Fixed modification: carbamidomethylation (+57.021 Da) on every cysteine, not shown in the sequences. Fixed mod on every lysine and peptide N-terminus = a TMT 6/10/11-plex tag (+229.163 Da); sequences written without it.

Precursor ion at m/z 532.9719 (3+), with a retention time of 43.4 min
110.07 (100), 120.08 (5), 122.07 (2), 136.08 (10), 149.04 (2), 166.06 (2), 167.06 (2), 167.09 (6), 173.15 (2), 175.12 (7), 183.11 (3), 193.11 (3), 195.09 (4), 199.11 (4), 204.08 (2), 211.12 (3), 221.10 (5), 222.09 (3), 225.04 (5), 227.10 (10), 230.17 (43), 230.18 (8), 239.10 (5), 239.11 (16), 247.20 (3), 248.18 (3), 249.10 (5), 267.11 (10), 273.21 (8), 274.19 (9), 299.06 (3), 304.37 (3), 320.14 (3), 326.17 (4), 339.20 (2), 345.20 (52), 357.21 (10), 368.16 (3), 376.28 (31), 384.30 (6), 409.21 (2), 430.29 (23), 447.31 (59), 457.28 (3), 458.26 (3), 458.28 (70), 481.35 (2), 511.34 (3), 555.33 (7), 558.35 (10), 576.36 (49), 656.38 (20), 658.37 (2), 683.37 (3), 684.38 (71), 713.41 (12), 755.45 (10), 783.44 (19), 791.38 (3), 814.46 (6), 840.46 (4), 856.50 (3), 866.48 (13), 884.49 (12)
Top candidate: DIPEVTHEAK
Conf.: very strong, 99%
Not ruled out: none close
Modifications: only the fixed ones
Formula: C65[13C]8H119N15[15N]2O22
Theoretical neutral mass: 1595.8925 Da
Cleavages seen: 9 of 9
Protein match: Autophagy-related protein 13 (ATG13, O75143)
Protein's organism: Homo sapiens
Precursor neutral mass: 1595.894 Da
Peaks accounted for: 110.07 -> imm. H, 199.11 -> internal-PE-28, 211.12 -> internal-TH-28, 221.10 -> internal-TH-18, 227.10 -> internal-PE, 230.17 -> cleaved tag, 239.11 -> internal-TH, 249.10 -> internal-HE-18, 267.11 -> internal-HE, 326.17 -> internal-PEV, 345.20 -> b1, 357.21 -> y4^2, 368.16 -> internal-THE, 376.28 -> y1, 430.29 -> a2, 447.31 -> y2, 458.28 -> b2, 555.33 -> b3, 558.35 -> y3-18, 576.36 -> y3, 656.38 -> a4, 684.38 -> b4, 713.41 -> y4, 755.45 -> a5, 783.44 -> b5, 814.46 -> y5, 856.50 -> a6, 866.48 -> b6-18, 884.49 -> b6

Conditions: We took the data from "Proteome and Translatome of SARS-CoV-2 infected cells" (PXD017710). In terms of species, the sample is from Homo sapiens. Digestion protease: trypsin. Spectra were acquired by HCD fragmentation; the instrument was Q Exactive HF.